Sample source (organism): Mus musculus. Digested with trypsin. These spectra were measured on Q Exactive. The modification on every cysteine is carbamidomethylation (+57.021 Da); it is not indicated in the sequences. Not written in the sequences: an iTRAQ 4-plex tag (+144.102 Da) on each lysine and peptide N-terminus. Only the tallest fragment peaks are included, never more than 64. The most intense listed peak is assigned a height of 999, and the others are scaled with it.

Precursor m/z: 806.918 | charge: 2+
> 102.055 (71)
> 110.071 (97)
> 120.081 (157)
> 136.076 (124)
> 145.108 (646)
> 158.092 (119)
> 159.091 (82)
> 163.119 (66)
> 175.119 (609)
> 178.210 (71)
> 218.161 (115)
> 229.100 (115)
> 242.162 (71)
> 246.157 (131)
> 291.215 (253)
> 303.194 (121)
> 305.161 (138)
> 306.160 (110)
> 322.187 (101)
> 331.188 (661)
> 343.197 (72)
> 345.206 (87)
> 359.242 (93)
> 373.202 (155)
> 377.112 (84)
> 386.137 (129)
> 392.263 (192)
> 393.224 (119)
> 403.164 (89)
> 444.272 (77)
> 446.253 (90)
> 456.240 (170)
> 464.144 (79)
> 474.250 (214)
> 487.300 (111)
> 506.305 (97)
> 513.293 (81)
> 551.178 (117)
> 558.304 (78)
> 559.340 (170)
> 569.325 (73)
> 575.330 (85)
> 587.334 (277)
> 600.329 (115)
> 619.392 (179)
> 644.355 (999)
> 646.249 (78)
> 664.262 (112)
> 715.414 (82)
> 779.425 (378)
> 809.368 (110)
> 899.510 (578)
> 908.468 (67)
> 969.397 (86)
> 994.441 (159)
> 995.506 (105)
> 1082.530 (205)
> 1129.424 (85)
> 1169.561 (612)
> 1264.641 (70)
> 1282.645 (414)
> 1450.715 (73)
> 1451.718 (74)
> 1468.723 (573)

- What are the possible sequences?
  1. WISSSCEIIAFR	high

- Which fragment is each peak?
  y1	175.119
y2	322.187
y3	393.224
y4	506.305
y5	619.392
y7	908.468
y8	995.506
y9	1082.530
y10	1169.561
y11	1282.645
b1	331.188
b2	444.272
b7	994.441
y1-NH3	158.092
y2-NH3	305.161
y11-H2O	1264.641
b3-H2O	513.293
b4-H2O	600.329
a1	303.194
int. SCE	377.112
int. CEI	403.164
int. SSCE	464.144
Imm-E	102.055
Imm-F	120.081
Imm-W	159.091
intact tag	145.108